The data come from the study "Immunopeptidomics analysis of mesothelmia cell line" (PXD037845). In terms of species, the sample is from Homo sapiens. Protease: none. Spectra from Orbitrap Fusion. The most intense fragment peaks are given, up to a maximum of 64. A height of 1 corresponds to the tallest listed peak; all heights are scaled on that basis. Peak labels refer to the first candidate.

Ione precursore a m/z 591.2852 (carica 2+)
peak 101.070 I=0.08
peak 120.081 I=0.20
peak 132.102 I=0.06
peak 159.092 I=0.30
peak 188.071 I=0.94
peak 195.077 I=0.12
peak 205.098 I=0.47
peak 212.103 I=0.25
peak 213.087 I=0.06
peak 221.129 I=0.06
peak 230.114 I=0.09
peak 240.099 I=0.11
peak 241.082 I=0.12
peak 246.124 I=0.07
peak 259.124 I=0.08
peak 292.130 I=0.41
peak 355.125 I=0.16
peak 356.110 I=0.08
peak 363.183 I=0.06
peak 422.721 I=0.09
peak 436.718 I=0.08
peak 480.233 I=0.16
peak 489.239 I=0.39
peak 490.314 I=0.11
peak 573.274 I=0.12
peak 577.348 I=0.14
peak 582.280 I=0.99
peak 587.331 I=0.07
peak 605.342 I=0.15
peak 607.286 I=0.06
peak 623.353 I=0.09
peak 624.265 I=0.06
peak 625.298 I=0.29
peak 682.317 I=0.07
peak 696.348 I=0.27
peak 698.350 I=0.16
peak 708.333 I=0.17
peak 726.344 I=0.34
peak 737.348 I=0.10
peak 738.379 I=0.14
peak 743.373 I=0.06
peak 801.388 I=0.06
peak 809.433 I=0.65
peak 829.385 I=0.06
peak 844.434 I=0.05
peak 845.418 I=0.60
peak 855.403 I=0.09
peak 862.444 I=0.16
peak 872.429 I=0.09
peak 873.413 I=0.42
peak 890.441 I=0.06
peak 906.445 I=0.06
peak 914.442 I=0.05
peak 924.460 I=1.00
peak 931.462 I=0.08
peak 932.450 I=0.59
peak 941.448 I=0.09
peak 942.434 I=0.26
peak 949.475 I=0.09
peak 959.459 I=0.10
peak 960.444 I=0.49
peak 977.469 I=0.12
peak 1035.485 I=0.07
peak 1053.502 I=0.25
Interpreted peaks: 101.070 = a1 | 120.081 = immonium F | 159.092 = immonium W | 205.098 = y1 | 230.114 = a2 | 240.099 = b2-H2O | 241.082 = b2-NH3 | 292.130 = y2 | 355.125 = b3-H2O | 356.110 = b3-NH3 | 363.183 = b6-H2O 2+ | 436.718 = b7-H2O 2+ | 480.233 = b8-H2O 2+ | 489.239 = b8 2+ | 582.280 = precursor-H2O 2+ | 625.298 = b5-NH3 | 696.348 = y5 | 726.344 = b6-NH3 | 743.373 = b6 | 809.433 = y6 | 862.444 = a7 | 872.429 = b7-H2O | 873.413 = b7-NH3 | 890.441 = b7 | 906.445 = y7-H2O | 924.460 = y7 | 949.475 = a8 | 959.459 = b8-H2O | 960.444 = b8-NH3 | 977.469 = b8 | 1035.485 = y8-H2O | 1053.502 = y8
Best hit: QEDLRTFSW
Match confidence: firm, 99%
Also possible: nothing close
Chemical formula: C53H76N14O17
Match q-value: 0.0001
Source protein: Ras GTPase-activating protein-binding protein 1 (G3BP1, Q13283)
Species: Homo sapiens